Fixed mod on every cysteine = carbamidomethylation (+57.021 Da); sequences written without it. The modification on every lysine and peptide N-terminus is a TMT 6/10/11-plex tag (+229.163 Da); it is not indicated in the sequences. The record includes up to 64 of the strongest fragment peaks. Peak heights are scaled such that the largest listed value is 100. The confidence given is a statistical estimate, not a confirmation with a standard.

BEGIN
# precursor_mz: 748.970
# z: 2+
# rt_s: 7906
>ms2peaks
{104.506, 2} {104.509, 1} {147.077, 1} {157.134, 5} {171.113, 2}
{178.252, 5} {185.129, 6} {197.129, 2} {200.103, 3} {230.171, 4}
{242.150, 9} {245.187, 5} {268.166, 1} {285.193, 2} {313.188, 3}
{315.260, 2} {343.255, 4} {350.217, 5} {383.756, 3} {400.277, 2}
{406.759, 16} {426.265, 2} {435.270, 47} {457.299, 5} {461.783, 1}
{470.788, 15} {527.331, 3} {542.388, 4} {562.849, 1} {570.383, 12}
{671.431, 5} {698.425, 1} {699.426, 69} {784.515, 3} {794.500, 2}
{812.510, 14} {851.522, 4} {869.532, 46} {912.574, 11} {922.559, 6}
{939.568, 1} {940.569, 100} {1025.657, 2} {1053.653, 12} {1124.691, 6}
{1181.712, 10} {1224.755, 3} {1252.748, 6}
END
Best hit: IGGLEIGALAGAIL, 99%
Modified residues: only the fixed ones
Matched intensity: 76%
Cleavages seen: 12 of 13
Cleavage: one end was not made by the enzyme
Order not fixed by the main ion series: none
Peaks accounted for: 245.187 y2, 343.255 b1, 400.277 b2, 457.299 b3, 570.383 b4, 699.426 b5, 812.510 b6, 869.532 b7, 940.569 b8, 1053.653 b9, 1124.691 b10, 1181.712 b11, 1252.748 b12, 794.500 b6-18, 851.522 b7-18, 922.559 b8-18, 315.260 a1, 542.388 a4, 671.431 a5, 784.515 a6, 912.574 a8, 1025.657 a9, 1224.755 a12, 157.134 AL-28 internal, 171.113 GL internal, 185.129 AL internal, 200.103 AGA internal, 242.150 IGA internal, 313.188 GALA internal, 230.171 cleaved tag

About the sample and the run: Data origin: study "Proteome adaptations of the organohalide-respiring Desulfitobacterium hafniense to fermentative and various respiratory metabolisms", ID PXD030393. Sample organism: Desulfitobacterium hafniense DCB-2. Conditions of this sample: strain: DCB-2; material: cells; extract: OFF-Gel peptide fraction; fraction: 01. The protease used was trypsin. Recorded with HCD fragmentation (instrument: Orbitrap Fusion Lumos).